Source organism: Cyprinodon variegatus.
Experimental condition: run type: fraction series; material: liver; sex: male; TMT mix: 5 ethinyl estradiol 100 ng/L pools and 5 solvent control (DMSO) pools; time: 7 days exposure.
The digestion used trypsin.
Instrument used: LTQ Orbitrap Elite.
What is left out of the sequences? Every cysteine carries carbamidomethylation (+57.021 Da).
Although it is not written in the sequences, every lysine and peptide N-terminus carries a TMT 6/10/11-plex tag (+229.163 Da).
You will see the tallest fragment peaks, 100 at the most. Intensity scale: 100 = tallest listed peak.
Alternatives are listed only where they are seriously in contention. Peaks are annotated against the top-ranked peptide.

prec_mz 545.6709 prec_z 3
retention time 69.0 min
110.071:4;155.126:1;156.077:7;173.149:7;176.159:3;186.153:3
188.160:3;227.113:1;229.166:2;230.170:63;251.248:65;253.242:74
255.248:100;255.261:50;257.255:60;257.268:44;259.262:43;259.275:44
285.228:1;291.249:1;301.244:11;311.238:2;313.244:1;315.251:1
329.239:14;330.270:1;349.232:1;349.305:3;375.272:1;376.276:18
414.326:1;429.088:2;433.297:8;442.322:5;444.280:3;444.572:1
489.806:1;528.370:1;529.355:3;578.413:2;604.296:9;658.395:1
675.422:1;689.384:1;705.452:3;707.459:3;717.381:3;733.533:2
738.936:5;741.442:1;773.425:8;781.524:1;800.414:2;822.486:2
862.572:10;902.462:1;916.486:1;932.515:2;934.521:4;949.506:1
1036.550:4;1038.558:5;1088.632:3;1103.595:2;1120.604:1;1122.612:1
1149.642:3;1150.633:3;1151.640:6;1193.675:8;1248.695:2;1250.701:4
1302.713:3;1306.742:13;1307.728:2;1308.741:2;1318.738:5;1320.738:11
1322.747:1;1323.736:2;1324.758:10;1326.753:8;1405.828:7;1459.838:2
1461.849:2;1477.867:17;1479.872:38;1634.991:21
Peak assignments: [(230.170, "whole tag"), (301.244, "a1"), (329.239, "b1"), (376.276, "y1"), (414.326, "a2"), (442.322, "b2"), (529.355, "b3"), (658.395, "b4"), (733.533, "y2"), (773.425, "b5"), (862.572, "y3"), (902.462, "b6"), (1088.632, "y5-H2O"), (1193.675, "y6"), (1634.991, "parent")]
Candidates, best first:
1. VISEDEKK (confidence 90%)
Elemental formula: C64[13C]12H130N13[15N]3O22
Calculated monoisotopic mass: 1633.9859 Da
Backbone bonds with an ion: 7 of 7
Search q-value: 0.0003
Protein match: 60S ribosomal protein L13 (A0A3Q2DCX1)
Protein positions: 168-175
Taxon: Cyprinodon variegatus